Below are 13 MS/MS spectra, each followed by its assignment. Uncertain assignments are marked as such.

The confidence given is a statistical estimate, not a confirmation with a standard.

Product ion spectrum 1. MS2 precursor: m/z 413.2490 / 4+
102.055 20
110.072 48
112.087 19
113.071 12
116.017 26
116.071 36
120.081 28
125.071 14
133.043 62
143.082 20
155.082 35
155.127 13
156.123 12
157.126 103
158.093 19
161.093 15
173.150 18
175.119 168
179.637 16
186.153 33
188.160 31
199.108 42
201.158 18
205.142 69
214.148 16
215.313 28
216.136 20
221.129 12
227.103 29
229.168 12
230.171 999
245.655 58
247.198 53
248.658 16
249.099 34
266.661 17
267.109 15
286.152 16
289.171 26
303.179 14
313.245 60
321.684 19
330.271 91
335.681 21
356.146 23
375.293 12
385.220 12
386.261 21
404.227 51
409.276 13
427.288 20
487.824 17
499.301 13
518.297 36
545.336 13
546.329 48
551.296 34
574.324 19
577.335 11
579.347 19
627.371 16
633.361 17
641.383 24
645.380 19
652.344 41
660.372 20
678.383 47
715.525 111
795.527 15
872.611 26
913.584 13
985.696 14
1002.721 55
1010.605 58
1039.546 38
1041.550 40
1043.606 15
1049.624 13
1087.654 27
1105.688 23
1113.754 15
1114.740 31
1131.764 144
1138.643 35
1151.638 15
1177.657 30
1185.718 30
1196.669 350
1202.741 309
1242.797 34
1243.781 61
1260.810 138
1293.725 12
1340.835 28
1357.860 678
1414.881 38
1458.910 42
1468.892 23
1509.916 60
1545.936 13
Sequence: K(tmt)PGEK(tmt)TFTQR
How sure: leaning, 65%
Runners-up: (tmt)-KPGEK(tmt)TFTQR (doubtful, 25%)
The site of the modification is ambiguous.
Source protein: Non-POU domain-containing octamer-binding protein (NONO, Q15233)
Residues: 64-73
Taxon: Homo sapiens
Fragment annotation (best match):
ion	m/z
E immonium	102.06
R-17 immonium	112.09
F immonium	120.08
y1-17	158.09
y1	175.12
whole tag	230.17
y2-17	286.15
y2	303.18
a1	330.27
y3	404.23
y4	551.30
b4	641.38
y5	652.34
y7	1138.64
y8-18	1177.66

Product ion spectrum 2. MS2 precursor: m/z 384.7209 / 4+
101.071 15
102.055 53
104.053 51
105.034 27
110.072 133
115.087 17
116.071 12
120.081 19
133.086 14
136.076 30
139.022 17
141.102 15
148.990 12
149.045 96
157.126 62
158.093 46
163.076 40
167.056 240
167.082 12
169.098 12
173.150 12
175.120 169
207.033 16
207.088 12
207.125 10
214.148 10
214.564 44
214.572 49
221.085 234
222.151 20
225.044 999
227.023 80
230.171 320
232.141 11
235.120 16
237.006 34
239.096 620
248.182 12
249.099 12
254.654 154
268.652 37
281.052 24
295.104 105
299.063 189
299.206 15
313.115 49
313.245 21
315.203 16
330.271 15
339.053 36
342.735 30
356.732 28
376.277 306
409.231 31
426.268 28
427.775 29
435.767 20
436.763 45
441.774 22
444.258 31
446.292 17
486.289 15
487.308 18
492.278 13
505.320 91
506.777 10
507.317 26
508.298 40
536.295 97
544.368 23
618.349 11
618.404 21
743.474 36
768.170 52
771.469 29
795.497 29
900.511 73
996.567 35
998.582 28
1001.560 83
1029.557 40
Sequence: QRK(tmt)EEEMK(tmt)
How sure: leaning, 65%
Runners-up: other (doubtful, 35%)
Fragment annotation:
ion	m/z
a1	101.07
E immonium	102.06
M immonium	104.05
whole tag	230.17
y1	376.28
y2	507.32
y3-18	618.35
a4	743.47
b4	771.47
b5	900.51
a6	1001.56
b6	1029.56

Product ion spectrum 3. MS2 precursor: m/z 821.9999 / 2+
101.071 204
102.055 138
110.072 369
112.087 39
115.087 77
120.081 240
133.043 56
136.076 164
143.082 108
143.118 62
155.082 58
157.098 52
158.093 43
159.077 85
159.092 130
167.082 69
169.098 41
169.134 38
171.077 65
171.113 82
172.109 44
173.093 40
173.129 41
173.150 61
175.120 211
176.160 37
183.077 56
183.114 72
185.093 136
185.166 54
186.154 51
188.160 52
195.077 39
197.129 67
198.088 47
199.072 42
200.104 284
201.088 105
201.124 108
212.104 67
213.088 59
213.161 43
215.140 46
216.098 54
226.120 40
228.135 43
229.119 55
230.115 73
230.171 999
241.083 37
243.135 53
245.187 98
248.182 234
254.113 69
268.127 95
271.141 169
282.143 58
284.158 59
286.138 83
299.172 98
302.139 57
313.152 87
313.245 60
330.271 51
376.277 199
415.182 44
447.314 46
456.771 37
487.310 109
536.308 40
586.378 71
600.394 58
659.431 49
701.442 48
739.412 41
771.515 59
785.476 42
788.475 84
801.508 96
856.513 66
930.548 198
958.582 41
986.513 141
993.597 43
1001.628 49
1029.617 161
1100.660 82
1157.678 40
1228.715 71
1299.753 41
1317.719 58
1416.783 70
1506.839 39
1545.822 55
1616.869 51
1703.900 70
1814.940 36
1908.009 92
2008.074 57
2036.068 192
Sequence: AASTIK(tmt)EVAQAVLL
How sure: fairly confident, 90%
Runners-up: n/a
Calculated monoisotopic mass: 1641.9868 Da
Source protein: Serine palmitoyltransferase 1 (SPTLC1, O15269)
Residues: 460-473
Taxon: Homo sapiens
Fragment annotation:
ion	m/z
Q immonium	101.07
E immonium	102.06
a2	115.09
b2	143.08
b3-18	212.10
b3	230.12
whole tag	230.17
y2	245.19
b4-18	313.15
b7-18^2	456.77
b6	801.51
b7	930.55
a8	1001.63
b8	1029.62
b9	1100.66
b10	1228.72
b11	1299.75

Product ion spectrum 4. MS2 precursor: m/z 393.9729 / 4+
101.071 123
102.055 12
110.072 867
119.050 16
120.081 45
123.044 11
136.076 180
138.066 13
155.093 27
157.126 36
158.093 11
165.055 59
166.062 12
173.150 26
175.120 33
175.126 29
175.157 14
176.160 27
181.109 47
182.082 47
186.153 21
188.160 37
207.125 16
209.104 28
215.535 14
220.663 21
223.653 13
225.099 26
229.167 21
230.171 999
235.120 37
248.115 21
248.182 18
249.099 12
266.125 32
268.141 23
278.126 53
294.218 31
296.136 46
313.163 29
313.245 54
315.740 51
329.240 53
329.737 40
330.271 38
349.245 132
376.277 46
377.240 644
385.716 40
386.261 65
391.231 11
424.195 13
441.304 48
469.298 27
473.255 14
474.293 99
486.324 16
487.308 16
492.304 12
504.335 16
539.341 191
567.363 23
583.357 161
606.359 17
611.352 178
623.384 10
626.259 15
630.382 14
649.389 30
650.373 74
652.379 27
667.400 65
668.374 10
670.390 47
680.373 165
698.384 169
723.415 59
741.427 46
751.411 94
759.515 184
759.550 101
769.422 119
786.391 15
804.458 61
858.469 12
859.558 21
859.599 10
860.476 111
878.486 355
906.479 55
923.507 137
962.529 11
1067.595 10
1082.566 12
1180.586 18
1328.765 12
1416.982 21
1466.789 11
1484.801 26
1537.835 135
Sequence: (tmt)-FPHSAHQK(tmt)Y
How sure: confident, 99%
Runners-up: n/a
Calculated monoisotopic mass: 1571.8614 Da
Source protein: Large ribosomal subunit protein eL14 (RPL14, P50914)
Residues: 64-72
Taxon: Homo sapiens
Fragment annotation:
ion	m/z
Q immonium	101.07
H immonium	110.07
F immonium	120.08
Y immonium	136.08
internal AH-28	181.11
y1	182.08
internal PH-28	207.13
internal AH	209.10
internal HS	225.10
whole tag	230.17
internal PH	235.12
internal HQ	266.13
internal HSA-18	278.13
internal HSA	296.14
a1	349.25
b1	377.24
internal SAHQ	424.20
y6-17^2	473.26
b2	474.29
internal QK(tmt)	486.32
y2	539.34
a3	583.36
b3	611.35
internal HQK(tmt)	623.38
y3-18	649.39
y3-17	650.37
y3	667.40
a4	670.39
b4-18	680.37
b4	698.38
a5	741.43
b5-18	751.41
b5	769.42
y4	804.46
y5-17	858.47
a6	878.49
b6	906.48
y6	962.53
y7-17	1082.57

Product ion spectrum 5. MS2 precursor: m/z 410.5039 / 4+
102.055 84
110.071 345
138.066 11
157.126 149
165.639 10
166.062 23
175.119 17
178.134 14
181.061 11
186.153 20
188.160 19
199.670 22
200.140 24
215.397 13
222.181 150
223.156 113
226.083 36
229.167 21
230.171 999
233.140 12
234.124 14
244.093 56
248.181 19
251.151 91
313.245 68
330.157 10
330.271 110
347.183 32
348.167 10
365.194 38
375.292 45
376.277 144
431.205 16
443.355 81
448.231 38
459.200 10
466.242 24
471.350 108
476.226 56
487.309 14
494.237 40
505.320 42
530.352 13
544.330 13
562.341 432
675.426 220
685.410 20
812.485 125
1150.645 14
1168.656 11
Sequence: (tmt)-KIENIHIGEK(tmt)
How sure: leaning, 70%
Runners-up: K(tmt)IENIHIGEK(tmt) (doubtful, 25%)
The site of the modification is ambiguous.
Source protein: AP-3 complex subunit beta-1 (AP3B1, O00203)
Residues: 913-922
Taxon: Homo sapiens
Fragment annotation (best match):
ion	m/z
E immonium	102.06
H immonium	110.07
internal IH-28	223.16
internal EN-18	226.08
whole tag	230.17
internal EN	244.09
internal IH	251.15
a1	330.27
internal NIH	365.19
y1	376.28
a2	443.36
b2	471.35
y2-18	487.31
internal ENIH	494.24
y2	505.32
y3-18	544.33
y3	562.34
y4	675.43
y5	812.49
y8-18	1150.65
y8	1168.66

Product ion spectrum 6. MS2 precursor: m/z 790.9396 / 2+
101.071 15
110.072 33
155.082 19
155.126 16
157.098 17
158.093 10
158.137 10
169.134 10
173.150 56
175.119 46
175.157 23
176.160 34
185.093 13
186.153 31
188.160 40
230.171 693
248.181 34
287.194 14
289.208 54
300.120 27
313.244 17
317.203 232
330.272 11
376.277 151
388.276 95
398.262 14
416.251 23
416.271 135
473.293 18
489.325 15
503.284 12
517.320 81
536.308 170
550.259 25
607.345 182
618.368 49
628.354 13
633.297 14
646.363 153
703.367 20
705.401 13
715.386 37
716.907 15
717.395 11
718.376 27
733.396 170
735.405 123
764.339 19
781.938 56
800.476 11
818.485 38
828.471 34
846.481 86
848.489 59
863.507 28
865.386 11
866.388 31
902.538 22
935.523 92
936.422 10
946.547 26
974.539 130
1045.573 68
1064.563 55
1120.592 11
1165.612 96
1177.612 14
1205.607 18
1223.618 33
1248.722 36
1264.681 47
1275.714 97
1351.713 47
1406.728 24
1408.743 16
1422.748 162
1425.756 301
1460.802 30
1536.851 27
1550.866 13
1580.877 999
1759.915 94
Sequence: (tmt)-SVTESLQAC(cam)K(tmt)
How sure: leaning, 75%
Runners-up: (tmt)-SVTESIQAC(cam)K(tmt) (doubtful, 25%)
Mass alone cannot separate the I and L versions.
Fragment annotation (best match):
ion	m/z
Q immonium	101.07
whole tag	230.17
a1	289.21
b1	317.20
y1	376.28
a2	388.28
b2-18	398.26
b2	416.27
a3	489.33
b3	517.32
y2	536.31
y3	607.35
a4	618.37
b4-18	628.35
b4	646.36
a5	705.40
b5-18	715.39
y4-18	717.40
y4-17	718.38
b5	733.40
y4	735.41
prec-18^2	781.94
a6	818.49
b6-18	828.47
b6	846.48
y5	848.49
y6	935.52
a7	946.55
b7	974.54
b8	1045.57
y7	1064.56
y8	1165.61
a9	1177.61
b9	1205.61
y9	1264.68
prec	1580.88

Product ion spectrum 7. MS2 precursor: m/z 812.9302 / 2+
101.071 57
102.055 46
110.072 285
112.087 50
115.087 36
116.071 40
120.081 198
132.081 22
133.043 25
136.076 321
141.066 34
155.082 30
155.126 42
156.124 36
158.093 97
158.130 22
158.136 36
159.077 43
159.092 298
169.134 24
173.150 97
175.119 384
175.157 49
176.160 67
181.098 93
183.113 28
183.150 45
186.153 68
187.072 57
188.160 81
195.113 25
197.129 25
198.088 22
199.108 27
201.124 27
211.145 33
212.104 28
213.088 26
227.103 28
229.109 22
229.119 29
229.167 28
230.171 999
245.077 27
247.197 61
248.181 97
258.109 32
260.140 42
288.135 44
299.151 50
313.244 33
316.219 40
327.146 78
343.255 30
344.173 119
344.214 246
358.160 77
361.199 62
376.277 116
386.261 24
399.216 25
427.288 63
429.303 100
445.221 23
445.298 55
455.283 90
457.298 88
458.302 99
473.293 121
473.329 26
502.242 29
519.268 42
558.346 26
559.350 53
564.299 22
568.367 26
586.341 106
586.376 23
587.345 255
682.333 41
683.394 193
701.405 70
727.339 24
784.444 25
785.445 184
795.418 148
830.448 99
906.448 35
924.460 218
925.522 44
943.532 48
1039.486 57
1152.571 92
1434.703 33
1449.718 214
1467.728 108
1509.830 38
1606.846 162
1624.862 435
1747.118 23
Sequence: (tmt)-ITAEGELYTWGR
How sure: leaning, 65%
Runners-up: (tmt)-ITAEGELYTGWR (doubtful, 35%)
The order of two neighbouring residues is in doubt.
Fragment annotation (best match):
ion	m/z
E immonium	102.06
R-17 immonium	112.09
Y immonium	136.08
y1-17	158.09
W immonium	159.09
y1	175.12
whole tag	230.17
internal AEG	258.11
b1	343.26
y4-17	502.24
y4	519.27
y5	682.33
b5-18	683.39
b5	701.41
y6	795.42
b6	830.45
y7-18	906.45
y7	924.46
b7-18	925.52
b7	943.53
prec	1624.86

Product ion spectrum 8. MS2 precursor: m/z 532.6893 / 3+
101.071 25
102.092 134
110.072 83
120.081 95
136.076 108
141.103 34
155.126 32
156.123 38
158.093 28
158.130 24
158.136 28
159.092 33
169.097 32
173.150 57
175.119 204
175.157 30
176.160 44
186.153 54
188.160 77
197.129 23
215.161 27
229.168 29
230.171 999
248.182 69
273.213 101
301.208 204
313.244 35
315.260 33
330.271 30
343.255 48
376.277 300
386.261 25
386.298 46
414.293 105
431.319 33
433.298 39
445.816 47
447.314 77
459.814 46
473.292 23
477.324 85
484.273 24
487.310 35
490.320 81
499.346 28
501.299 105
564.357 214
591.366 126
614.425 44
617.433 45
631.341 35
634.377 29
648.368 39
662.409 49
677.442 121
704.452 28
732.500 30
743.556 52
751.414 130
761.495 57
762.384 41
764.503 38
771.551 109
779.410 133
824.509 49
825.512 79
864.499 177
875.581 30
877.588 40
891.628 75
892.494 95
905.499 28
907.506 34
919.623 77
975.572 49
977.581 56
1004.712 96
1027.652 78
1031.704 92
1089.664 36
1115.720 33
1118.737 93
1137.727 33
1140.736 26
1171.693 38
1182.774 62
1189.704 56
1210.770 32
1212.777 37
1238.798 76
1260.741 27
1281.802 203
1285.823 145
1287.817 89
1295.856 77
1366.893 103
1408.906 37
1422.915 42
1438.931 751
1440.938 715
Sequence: (tmt)-AIK(tmt)FLSTK(tmt) at M+1
How sure: confident, 99%
Runners-up: n/a
Calculated monoisotopic mass: 1594.0426 Da
Source protein: Apoptosis inhibitor 5 (API5, Q9BZZ5)
Residues: 151-158
Taxon: Homo sapiens
Fragment annotation:
ion	m/z
F immonium	120.08
whole tag	230.17
a1	273.21
b1	301.21
y1	376.28
a2	386.30
b2	414.29
b4^2	459.81
y2	477.32
y3	564.36
y4	677.44
a3	743.56
b3	771.55
y5	824.51
y5 M+1	825.51
b5	1031.70
b6	1118.74

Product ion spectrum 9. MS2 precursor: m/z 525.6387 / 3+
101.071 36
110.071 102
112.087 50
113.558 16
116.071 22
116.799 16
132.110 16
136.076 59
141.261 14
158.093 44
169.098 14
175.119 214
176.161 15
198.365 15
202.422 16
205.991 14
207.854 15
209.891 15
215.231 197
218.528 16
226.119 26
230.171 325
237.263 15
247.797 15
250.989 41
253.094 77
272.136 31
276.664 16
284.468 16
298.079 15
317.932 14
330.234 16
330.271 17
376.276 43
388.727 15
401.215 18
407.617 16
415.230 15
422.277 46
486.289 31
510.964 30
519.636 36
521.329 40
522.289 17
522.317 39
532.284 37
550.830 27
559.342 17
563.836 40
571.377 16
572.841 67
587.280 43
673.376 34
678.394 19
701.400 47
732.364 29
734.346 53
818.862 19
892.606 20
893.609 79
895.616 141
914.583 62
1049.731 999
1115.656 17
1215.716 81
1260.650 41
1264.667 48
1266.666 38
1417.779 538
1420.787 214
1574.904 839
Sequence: (tmt)-GAQK(tmt)AETAANR
How sure: fairly confident, 90%
Runners-up: n/a
Calculated monoisotopic mass: 1573.8942 Da
Fragment annotation:
ion	m/z
Q immonium	101.07
R-17 immonium	112.09
y1-17	158.09
y1	175.12
whole tag	230.17
y2-17	272.14
a2	330.23
b4^2	422.28
b3	486.29
prec-18^3	519.64
b6^2	522.32
y5	532.28
b7-18^2	563.84
b7^2	572.84
y7	732.36
b5	914.58
b8	1215.72
prec	1574.90

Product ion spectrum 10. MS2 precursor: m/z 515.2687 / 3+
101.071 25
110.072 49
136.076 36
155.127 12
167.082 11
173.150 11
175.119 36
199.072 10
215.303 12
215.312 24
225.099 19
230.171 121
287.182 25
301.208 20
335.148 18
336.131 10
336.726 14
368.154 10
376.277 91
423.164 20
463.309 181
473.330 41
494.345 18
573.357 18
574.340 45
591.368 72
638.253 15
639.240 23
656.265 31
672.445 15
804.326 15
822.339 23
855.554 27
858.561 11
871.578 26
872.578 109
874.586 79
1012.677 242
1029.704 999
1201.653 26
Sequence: QSHSESPSLQSK(tmt)
How sure: fairly confident, 90%
Runners-up: n/a
Calculated monoisotopic mass: 1542.7841 Da
Source protein: Serine/arginine repetitive matrix protein 2 (SRRM2, Q9UQ35)
Residues: 1078-1089
Taxon: Homo sapiens
Fragment annotation:
ion	m/z
a1	101.07
H immonium	110.07
b2-17	199.07
whole tag	230.17
y3-18^2	287.18
b3-18	335.15
b3-17	336.13
b7-18^2	368.15
y1	376.28
b4-17	423.16
y2	463.31
y3-18	573.36
y3-17	574.34
y3	591.37
b6-18	638.25
b6-17	639.24
b6	656.27
b8-18	822.34

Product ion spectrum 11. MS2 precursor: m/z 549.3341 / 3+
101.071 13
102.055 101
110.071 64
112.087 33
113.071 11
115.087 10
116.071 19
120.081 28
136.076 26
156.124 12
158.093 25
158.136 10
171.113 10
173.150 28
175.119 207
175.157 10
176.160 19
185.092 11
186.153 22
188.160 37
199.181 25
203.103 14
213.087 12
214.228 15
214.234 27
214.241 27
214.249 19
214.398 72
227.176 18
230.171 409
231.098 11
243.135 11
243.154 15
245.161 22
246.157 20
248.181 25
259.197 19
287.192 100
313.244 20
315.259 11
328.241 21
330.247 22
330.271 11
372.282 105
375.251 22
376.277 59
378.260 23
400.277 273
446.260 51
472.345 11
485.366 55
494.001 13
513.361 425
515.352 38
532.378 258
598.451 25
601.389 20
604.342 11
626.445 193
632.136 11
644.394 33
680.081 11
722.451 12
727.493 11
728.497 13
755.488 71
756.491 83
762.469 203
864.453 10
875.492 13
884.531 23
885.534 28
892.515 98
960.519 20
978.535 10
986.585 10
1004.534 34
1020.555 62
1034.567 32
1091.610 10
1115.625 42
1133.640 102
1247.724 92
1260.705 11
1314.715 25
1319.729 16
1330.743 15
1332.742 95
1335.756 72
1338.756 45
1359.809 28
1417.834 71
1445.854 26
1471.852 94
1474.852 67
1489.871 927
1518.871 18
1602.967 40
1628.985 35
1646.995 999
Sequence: (tmt)-GLLIEETEK(tmt)R
How sure: confident, 99%
Runners-up: n/a
Calculated monoisotopic mass: 1644.9816 Da
Source protein: Spectrin beta chain, non-erythrocytic 1 (SPTBN1, Q01082)
Residues: 1575-1584
Taxon: Homo sapiens
Fragment annotation:
ion	m/z
E immonium	102.06
R-17 immonium	112.09
y1-17	158.09
y1	175.12
whole tag	230.17
a1	259.20
b1	287.19
a2	372.28
b2	400.28
y5^2	446.26
a3	485.37
b3	513.36
y2-17	515.35
y2	532.38
a4	598.45
b4	626.45
y3-17	644.39
a5	727.49
b5	755.49
y4	762.47
b6	884.53
y6	1020.56
y7-18	1115.63
y7	1133.64
y9	1359.81

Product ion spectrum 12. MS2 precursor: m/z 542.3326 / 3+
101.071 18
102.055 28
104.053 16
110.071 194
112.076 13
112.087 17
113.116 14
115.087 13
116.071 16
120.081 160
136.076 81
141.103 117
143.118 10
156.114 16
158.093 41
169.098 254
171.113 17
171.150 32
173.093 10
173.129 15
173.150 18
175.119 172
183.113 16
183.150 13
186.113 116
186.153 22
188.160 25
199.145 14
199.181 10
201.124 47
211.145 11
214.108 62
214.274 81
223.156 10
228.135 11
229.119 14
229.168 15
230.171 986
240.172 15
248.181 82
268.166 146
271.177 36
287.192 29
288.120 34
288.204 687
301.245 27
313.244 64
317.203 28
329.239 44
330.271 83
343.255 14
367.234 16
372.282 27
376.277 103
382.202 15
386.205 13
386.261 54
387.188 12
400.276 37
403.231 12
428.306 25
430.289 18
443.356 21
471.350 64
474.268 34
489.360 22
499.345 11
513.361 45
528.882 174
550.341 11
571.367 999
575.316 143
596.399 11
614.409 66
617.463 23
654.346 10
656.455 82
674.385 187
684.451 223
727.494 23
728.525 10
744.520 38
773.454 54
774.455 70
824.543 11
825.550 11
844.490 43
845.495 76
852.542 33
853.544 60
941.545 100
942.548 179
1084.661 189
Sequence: (tmt)-LK(succ)LPAVVTADLR
How sure: fairly confident, 90%
Runners-up: n/a
Calculated monoisotopic mass: 1623.9762 Da
Source protein: Electron transfer flavoprotein subunit beta (ETFB, P38117)
Residues: 175-186
Taxon: Homo sapiens
Fragment annotation:
ion	m/z
R-17 immonium	112.09
y1-17	158.09
y1	175.12
whole tag	230.17
internal PAV	268.17
y2-17	271.18
internal TAD	288.12
y2	288.20
b1	343.26
internal PAVV	367.23
y3-17	386.21
internal VTAD	387.19
y3	403.23
y4	474.27
b2	571.37
y5	575.32
a3	656.46
y6	674.39
b3	684.45
y7	773.45
a5	824.54
a5 M+1	825.55
y8	844.49
b5	852.54
y9	941.55

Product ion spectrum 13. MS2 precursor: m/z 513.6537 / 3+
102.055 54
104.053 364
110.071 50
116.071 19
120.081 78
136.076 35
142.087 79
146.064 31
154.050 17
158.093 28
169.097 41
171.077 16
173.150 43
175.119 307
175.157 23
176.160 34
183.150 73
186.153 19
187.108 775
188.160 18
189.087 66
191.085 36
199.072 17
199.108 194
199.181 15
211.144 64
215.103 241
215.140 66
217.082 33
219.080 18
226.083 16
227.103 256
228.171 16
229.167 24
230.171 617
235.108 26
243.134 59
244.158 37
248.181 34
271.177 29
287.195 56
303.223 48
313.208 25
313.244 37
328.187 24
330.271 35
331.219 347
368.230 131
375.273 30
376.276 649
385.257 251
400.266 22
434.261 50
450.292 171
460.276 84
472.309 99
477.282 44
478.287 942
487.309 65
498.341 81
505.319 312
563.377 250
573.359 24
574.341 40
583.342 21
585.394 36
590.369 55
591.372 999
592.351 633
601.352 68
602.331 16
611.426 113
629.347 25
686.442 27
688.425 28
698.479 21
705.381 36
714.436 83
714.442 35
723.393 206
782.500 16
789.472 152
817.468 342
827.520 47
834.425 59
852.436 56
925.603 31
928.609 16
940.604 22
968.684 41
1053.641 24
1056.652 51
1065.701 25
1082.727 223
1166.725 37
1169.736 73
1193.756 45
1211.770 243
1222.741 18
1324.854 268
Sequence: DVLENK(tmt)LLPLR
How sure: confident, 99%
Runners-up: n/a
Calculated monoisotopic mass: 1537.9395 Da
Fragment annotation:
ion	m/z
E immonium	102.06
y1-17	158.09
y1	175.12
a2	187.11
b2	215.10
whole tag	230.17
y2-17	271.18
b3	328.19
y3-17	368.23
y3	385.26
y4	498.34
internal ENK(tmt)-18	583.34
internal NK(tmt)L	585.39
internal ENK(tmt)	601.35
y5	611.43
internal NK(tmt)LL	698.48
internal LENK(tmt)	714.44
y6	968.68
y7-17	1065.70
y7	1082.73
y8-18	1193.76
y8	1211.77
y9	1324.85

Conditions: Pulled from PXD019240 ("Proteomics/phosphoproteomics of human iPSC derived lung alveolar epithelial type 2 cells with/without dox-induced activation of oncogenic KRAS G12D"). Organism of origin: Homo sapiens. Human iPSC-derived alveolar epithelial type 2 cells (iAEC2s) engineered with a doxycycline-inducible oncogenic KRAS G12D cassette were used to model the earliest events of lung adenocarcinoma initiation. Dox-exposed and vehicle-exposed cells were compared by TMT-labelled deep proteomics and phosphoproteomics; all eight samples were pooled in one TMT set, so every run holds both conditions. Protease for the digest: trypsin. Run on Q Exactive HF-X. Processing: isotope clusters collapsed and converted to charge 1; other peaks left as measured.